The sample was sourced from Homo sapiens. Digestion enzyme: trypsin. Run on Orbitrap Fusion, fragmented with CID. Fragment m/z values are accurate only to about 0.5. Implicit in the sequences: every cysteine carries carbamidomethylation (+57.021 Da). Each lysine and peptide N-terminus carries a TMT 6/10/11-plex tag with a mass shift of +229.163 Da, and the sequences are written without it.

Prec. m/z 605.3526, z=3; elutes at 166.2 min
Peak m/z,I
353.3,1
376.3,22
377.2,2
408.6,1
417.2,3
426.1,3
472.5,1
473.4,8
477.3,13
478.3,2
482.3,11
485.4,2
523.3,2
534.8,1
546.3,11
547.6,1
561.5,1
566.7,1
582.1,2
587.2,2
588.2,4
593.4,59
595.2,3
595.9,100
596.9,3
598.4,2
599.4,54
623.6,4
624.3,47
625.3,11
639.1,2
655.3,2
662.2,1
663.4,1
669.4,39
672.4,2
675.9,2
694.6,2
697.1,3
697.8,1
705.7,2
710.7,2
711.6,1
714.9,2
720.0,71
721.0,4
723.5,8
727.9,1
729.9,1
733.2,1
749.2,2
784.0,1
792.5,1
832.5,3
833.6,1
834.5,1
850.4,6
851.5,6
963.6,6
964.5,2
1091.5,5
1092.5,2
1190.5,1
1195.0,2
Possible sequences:
- SLDGFTIQVFTK | 99%
Molecular formula: C79[13C]8H138N16[15N]2O23
Mass error: -1.7 ppm
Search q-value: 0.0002
Source protein: 2'-5'-oligoadenylate synthase 2 (OAS2, P29728)
Residues: 123-134
Residues whose order the peaks leave open: S1-T6
Fragment matches:
y1	376.3
y1 isotope	377.2
b7-H2O(2+)	473.4
y2	477.3
y2 isotope	478.3
b7(2+)	482.3
b8(2+)	546.3
b9(2+)	595.9
parent-H2O(3+)	599.4
y3	624.3
y3 isotope	625.3
b10(2+)	669.4
b11(2+)	720.0
y4	723.5
b6-H2O	832.5
b6-H2O isotope	833.6
b6	850.4
b7	963.6
b8	1091.5
b8 isotope	1092.5